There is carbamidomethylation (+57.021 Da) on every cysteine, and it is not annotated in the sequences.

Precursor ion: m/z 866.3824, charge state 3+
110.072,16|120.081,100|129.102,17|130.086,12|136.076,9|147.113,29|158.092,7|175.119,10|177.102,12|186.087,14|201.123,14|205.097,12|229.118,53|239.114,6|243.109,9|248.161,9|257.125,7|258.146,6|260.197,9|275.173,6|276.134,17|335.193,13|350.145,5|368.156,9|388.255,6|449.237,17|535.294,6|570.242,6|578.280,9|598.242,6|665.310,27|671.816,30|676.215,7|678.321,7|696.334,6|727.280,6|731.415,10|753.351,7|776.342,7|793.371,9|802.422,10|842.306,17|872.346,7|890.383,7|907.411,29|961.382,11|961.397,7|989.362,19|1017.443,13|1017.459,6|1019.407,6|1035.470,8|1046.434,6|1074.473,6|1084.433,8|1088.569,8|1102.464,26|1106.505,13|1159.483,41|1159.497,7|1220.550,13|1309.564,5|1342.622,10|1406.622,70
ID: MNTNHEDFIGFANAQNQSENSTK
Posterior probability: 0.99
Modified residues: none; Molecular formula: C107H161N33O41S; Theoretical neutral mass: 2596.1248 Da; Precursor error: +0.2 ppm; Explained intensity: 57%; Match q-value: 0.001; Residues whose order the peaks leave open: M1-H5, F8-I9, F11-A12
Fragment assignments:
110.072,16 "imm(H)"|120.081,100 "imm(F)"|129.102,17 "y1-H2O"|130.086,12 "y1-NH3"|136.076,9 "unknown"|147.113,29 "y1"|158.092,7 "internal AN-CO"|175.119,10 "unknown"|177.102,12 "internal GF-CO"|186.087,14 "internal AN"|201.123,14 "unknown"|205.097,12 "internal GF"|229.118,53 "unknown"|239.114,6 "unknown"|243.109,9 "internal QN"|248.161,9 "y2"|257.125,7 "internal ANA"|258.146,6 "unknown"|260.197,9 "unknown"|275.173,6 "unknown"|276.134,17 "internal GFA"|335.193,13 "y3"|350.145,5 "unknown"|368.156,9 "unknown"|388.255,6 "unknown"|449.237,17 "y4"|535.294,6 "unknown"|570.242,6 "a5"|578.280,9 "y5"|598.242,6 "b5"|665.310,27 "y6"|671.816,30 "unknown"|676.215,7 "unknown"|678.321,7 "unknown"|696.334,6 "unknown"|727.280,6 "b6"|731.415,10 "unknown"|753.351,7 "unknown"|776.342,7 "y7-NH3"|793.371,9 "y7"|802.422,10 "unknown"|842.306,17 "b7"|872.346,7 "unknown"|890.383,7 "y8-NH3"|907.411,29 "y8"|961.382,11 "unknown"|961.397,7 "unknown"|989.362,19 "unknown"|1017.443,13 "unknown"|1017.459,6 "y9-H2O"|1019.407,6 "unknown"|1035.470,8 "y9"|1046.434,6 "unknown"|1074.473,6 "a9"|1084.433,8 "unknown"|1088.569,8 "unknown"|1102.464,26 "b9"|1106.505,13 "y10"|1159.483,41 "b10"|1159.497,7 "unknown"|1220.550,13 "y11"|1309.564,5 "unknown"|1342.622,10 "unknown"|1406.622,70 "unknown"

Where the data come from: The study covers Spodoptera frugiperda and Trichoplusia ni. Recorded for this sample: strain: Sf21; material: cells; extract: tryptic peptides, high pH reversed-phase prefractionated; method: MaxQuant Andromeda peak list, HCD FTMS. Proteins were cut into peptides with trypsin. The software merged each recognised isotope cluster into one peak at charge 1.